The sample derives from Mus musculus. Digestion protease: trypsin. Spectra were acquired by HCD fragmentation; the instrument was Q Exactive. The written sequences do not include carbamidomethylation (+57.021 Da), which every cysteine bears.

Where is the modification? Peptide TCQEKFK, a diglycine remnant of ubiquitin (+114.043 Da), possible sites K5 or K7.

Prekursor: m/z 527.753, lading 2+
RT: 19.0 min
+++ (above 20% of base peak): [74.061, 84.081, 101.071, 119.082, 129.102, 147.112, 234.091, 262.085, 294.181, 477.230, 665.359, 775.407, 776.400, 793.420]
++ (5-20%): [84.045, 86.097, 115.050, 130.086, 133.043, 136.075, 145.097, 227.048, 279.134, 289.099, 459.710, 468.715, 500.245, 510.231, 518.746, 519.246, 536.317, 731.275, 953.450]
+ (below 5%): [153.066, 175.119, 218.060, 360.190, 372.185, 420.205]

The observation of y1 at 147.112 and y2 at 294.181 is consistent with K5 and inconsistent with K7. Position of the modification: K5. Written out: TCQEK[GG]FK.

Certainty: 0.99
Identified fragments: 74.061: a1, 84.045: imm(E-H2O), 84.081: imm(K-NH3), 101.071: imm(Q), 129.102: y1-H2O, 130.086: y1-NH3, 133.043: imm(C(cam)), 147.112: y1, 234.091: a2, 262.085: b2, 294.181: y2, 372.185: internal EK[GG], 468.715: y6-NH3²⁺, 477.230: y6²⁺, 500.245: internal QEK[GG], 518.746: prec-H2O²⁺, 519.246: prec-H2O²⁺ iso1, 536.317: y3, 665.359: y4, 775.407: y5-H2O, 793.420: y5, 953.450: y6